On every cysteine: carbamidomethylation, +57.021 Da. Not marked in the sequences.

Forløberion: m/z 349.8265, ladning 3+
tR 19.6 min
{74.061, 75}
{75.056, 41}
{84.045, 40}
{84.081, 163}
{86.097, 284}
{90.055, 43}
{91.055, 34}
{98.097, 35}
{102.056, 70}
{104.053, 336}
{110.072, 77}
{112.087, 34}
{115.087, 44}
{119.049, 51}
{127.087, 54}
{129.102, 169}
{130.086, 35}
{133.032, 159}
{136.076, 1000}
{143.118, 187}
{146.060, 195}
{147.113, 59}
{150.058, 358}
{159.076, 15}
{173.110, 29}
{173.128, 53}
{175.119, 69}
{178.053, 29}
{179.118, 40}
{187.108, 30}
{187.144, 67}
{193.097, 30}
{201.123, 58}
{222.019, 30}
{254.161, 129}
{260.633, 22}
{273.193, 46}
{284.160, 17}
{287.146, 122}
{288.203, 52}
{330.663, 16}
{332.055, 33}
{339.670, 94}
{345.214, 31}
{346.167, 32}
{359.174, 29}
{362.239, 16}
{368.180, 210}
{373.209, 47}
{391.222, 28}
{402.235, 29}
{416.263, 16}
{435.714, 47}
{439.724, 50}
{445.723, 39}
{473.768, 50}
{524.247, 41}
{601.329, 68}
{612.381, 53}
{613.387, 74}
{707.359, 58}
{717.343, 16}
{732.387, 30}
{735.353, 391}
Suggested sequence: RPHETGGYM, probability 0.98
Molecular formula: C44H66N14O14S
Calculated monoisotopic mass: 1046.4604 Da
Precursor error: -2.6 ppm
Protein match: Fibronectin (FN1, P02751)
Position in protein: 156-164
Taxon: Homo sapiens
Peak labels:
74.061  imm(T)
84.045  imm(E-H2O)
102.056  imm(E)
104.053  imm(M)
110.072  imm(H)
112.087  imm(R-NH3)
136.076  imm(Y)
150.058  y1
159.076  internal-TG
187.108  b3-H2O²⁺
254.161  b2
260.633  b4²⁺
330.663  b6-H2O²⁺
339.670  b6²⁺
359.174  b7-H2O²⁺
368.180  b7²⁺
373.209  b3-H2O
391.222  b3
707.359  a7
717.343  b7-H2O
735.353  b7

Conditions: The biological material was derived from Homo sapiens. Cleavage enzyme: trypsin. Fragmentation | HCD.